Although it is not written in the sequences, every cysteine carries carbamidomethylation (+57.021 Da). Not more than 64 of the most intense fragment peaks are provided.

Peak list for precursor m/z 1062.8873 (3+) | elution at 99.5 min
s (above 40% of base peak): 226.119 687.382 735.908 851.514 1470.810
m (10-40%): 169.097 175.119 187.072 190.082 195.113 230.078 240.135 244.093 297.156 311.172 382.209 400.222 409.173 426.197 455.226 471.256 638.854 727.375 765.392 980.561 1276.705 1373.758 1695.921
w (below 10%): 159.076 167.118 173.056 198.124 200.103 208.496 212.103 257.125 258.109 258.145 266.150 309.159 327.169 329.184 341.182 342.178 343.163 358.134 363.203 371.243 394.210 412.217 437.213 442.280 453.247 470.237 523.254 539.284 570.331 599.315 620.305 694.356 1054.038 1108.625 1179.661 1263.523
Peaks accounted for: 159.076 b2; 167.118 internal PP-CO; 169.097 internal PA; 175.119 y1; 195.113 internal PP; 198.124 internal QP-CO; 200.103 internal AQ; 226.119 internal QP; 240.135 b3-H2O; 257.125 internal QQ; 258.109 internal QE; 258.145 b3; 266.150 internal PPA; 297.156 internal QPA; 309.159 internal PQT-H2O; 311.172 b4-H2O; 327.169 internal PQT; 329.184 b4; 342.178 internal AAAQ; 363.203 internal PPPA; 371.243 y3; 382.209 b5-H2O; 394.210 internal APQP; 400.222 b5; 426.197 internal PAQE; 442.280 y4; 453.247 b6-H2O; 455.226 internal QPQT; 471.256 b6; 523.254 internal PPAQE; 570.331 y5; 599.315 b7; 620.305 internal PPPAQE; 638.854 y12²⁺; 687.382 y13²⁺; 727.375 b8; 735.908 y14²⁺; 851.514 y8; 980.561 y9; 1108.625 y10; 1179.661 y11; 1276.705 y12; 1373.758 y13; 1470.810 y14; 1695.921 y16
Best candidate: SAVAAAQQPQTQPAAAPQPPPAQEPAIQAPVR
Probability: 99%
PTMs: none
Chemical formula: C139H224N42O44
Calculated mass: 3185.6582 Da
Precursor mass error: -5.7 ppm
Share of listed intensity explained: 83%
Organism: Felis catus
Residues the ladder does not order: S1-A2, P9-A16, P17-Q18, P25-I27, P30-V31

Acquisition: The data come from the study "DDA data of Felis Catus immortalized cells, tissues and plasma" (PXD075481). The material is from Felis catus. Protease: trypsin. Fragment spectra were generated by HCD and measured on Q Exactive HF.